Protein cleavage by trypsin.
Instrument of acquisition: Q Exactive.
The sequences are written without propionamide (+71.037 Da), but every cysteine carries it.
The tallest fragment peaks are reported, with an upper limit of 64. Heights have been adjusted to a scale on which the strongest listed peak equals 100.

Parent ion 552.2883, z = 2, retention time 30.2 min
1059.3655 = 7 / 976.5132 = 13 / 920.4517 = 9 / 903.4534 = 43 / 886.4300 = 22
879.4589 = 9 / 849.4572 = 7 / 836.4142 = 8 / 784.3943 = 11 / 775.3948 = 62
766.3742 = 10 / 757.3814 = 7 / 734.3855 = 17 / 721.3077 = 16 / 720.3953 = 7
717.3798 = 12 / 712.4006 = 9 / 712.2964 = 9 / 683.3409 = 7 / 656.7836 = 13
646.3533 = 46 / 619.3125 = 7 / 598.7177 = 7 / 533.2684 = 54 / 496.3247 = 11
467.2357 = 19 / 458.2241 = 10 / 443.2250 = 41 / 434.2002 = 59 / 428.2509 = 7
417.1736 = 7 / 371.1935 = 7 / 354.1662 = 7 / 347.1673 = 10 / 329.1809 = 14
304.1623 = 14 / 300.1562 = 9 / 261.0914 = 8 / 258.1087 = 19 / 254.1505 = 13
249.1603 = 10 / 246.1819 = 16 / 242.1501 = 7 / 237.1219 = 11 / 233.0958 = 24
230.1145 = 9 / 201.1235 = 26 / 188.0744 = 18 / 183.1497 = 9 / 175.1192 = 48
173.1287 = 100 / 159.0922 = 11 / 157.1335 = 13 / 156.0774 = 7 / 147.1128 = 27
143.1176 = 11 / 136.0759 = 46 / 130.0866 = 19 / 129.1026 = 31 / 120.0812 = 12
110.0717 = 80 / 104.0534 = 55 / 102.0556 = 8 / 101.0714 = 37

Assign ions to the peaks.
  101.0714 imm Q
  102.0556 imm E
  173.1287 a_2
  175.1192 y_1
  201.1235 b_2
  230.1145 internal QE-CO
  242.1501 internal LQ
  258.1087 internal QE
  329.1809 b_3
  347.1673 y_3
  371.1935 internal LQE
  417.1736 y_4-NH3
  434.2002 y_4
  443.2250 y_8-H2O++
  458.2241 b_4
  533.2684 y_5
  646.3533 y_6
  757.3814 y_7-H2O
  775.3948 y_7
  886.4300 y_8-NH3
  903.4534 y_8

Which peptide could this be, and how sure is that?
SLQELVSGDR (confidence 99%)

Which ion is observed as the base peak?
m/z 173.1287 is assigned as a_2, that is, the first 2 residues (SL), charge 1+, minus CO.

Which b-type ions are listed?
b2, b3 and b4.

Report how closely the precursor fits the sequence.
Error +0.2 ppm vs. calculated m/z 552.2882.

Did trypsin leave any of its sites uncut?
It has none.